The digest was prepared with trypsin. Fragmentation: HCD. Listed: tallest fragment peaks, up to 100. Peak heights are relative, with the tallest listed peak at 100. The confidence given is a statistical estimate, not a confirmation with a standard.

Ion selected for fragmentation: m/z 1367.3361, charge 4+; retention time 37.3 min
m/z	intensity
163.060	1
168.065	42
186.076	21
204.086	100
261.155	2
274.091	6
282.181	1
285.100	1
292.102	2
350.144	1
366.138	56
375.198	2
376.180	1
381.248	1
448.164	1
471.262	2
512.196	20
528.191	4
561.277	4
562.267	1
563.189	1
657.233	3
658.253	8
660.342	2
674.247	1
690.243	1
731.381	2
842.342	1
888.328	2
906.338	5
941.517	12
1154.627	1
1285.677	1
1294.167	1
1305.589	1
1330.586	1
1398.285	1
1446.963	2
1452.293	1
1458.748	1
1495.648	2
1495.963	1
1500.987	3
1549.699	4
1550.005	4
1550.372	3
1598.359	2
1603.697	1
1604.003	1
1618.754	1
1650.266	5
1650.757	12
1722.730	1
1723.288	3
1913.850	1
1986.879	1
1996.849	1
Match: M(+15.99)HYDQSQPPYYNVTAMNVPIAVWNGGK plus an N-glycan near 2368 Da; its composition is open, taking the precursor as the M+2 isotope peak [0.90]
Peak identities:
- HexNAc, 204.086
- HexHexNAc, 366.138
- HexNAc-2H2O, 168.065
- HexNAc-H2O, 186.076
- HexHexNAcFuc, 512.196
- y9, 941.517
- Y1(2+) 13C, 1650.757
- NeuAc-H2O, 274.091
- b7, 906.338
- Y1(2+), 1650.266
- y5, 561.277
- Hex2HexNAc, 528.191
- Y1+Fuc(2+), 1723.288
- HexHexNAcNeuAc, 657.233
- y7, 731.381
- NeuAc, 292.102
- b7-18, 888.328
- y3, 261.155
- y6, 660.342
- y9(2+), 471.262
- y4, 375.198
- b2, 285.100
- int. PIA, 282.181
- y12, 1285.677
- y11, 1154.627
- b7-64, 842.342
- b14-18, 1722.730
- Y4(2+), 1913.850
- int. VPIA, 381.248
- b3, 448.164
- b4, 563.189